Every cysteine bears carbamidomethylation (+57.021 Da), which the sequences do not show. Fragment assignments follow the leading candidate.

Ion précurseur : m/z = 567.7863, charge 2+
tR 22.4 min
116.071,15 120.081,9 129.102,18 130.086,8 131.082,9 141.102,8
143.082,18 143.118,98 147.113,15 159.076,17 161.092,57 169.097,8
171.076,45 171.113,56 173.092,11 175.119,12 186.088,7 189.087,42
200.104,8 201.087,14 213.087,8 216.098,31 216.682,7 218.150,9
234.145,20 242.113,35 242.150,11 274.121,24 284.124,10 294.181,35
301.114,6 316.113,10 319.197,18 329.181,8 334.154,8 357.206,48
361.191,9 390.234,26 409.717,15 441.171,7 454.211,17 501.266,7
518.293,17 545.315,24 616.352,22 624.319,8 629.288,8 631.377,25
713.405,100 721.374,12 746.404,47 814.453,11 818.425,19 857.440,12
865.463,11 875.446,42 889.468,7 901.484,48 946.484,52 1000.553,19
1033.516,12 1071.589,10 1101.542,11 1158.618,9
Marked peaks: y1-H2O = 129.10, y1-NH3 = 130.09, y1 = 147.11, a2 = 161.09, b2-H2O = 171.08, b2 = 189.09, y2 = 218.15, b3-H2O = 242.11, internal-AED = 316.11, y3 = 319.20, y4 = 390.23, y5-NH3 = 501.27, y5 = 518.29, y6 = 631.38, y7 = 746.40, y8-H2O = 857.44, y8 = 875.45, y9 = 946.48, y10 = 1033.52
Possible identities:
* TSAEDLQATAK (99%)
Chemical formula: C46H79N13O20; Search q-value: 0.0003; From protein: 5-methyltetrahydropteroyltriglutamate--homocysteine S-methyltransferase (A0A0F7SQW7); Location: 30-40; Neutral mass: 1133.558 Da; Stretches of unproven order: none
Likely co-fragmented peptide: SQLAAQPDAPPPSHQR (3+, m/z 567.29): y1 = 175.12, b2 = 216.10, b3 = 329.18, y5 = 624.32, y6 = 721.37, y7 = 818.43, y8 = 889.47, y10 = 1101.54

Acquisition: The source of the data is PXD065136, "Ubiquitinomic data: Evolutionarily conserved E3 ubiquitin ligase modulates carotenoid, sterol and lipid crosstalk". Sampled organism(s): Phaffia rhodozyma. Recorded for this sample: strain: CBS 6938; material: cells; time: 12 h culture; extract: K-ε-GG ubiquitin remnant peptide enrichment. Digestion enzyme: trypsin. Spectra were acquired by HCD fragmentation; the instrument was Q Exactive HF-X.